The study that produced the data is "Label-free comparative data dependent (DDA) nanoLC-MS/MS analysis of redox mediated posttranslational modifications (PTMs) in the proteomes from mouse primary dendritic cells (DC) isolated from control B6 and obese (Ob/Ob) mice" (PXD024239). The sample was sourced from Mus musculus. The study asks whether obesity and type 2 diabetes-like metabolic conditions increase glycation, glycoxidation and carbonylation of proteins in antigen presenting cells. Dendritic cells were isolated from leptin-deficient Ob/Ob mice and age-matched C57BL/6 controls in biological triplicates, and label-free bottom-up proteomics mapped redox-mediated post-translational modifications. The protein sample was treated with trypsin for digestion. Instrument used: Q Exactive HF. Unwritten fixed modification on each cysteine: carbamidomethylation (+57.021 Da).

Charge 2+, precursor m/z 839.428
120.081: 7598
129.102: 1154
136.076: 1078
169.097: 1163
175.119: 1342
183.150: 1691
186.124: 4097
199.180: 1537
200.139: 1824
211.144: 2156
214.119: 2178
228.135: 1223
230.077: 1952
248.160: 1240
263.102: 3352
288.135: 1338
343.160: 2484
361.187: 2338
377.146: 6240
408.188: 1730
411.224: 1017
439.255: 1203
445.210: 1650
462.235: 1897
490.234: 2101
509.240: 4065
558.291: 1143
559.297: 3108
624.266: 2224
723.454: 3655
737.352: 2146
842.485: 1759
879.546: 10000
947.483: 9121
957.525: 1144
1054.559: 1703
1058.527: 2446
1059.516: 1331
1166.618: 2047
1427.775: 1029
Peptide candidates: {"FDNLLQPIIDTCTK": 0.99}
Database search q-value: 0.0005
Source protein: Calcium homeostasis endoplasmic reticulum protein (Cherp, Q8CGZ0)
Position in protein: 157-170
Species: Mus musculus
Measured neutral mass: 1676.841 Da
Identified fragments:
120.081: 7598 immonium F
129.102: 1154 y1-H2O
136.076: 1078 ?
169.097: 1163 ?
175.119: 1342 ?
183.150: 1691 int PI-CO
186.124: 4097 ?
199.180: 1537 ?
200.139: 1824 int NL-CO
211.144: 2156 int PI
214.119: 2178 ?
228.135: 1223 int NL
230.077: 1952 int DN
248.160: 1240 y2
263.102: 3352 b2
288.135: 1338 ?
343.160: 2484 int DNL
361.187: 2338 ?
377.146: 6240 b3
408.188: 1730 y3
411.224: 1017 ?
439.255: 1203 int PIID
445.210: 1650 ?
462.235: 1897 a4
490.234: 2101 b4
509.240: 4065 y4
558.291: 1143 ?
559.297: 3108 ?
624.266: 2224 y5
723.454: 3655 ?
737.352: 2146 y6
842.485: 1759 ?
879.546: 10000 ?
947.483: 9121 y8
957.525: 1144 ?
1054.559: 1703 ?
1058.527: 2446 y9-NH3
1059.516: 1331 ?
1166.618: 2047 ?
1427.775: 1029 ?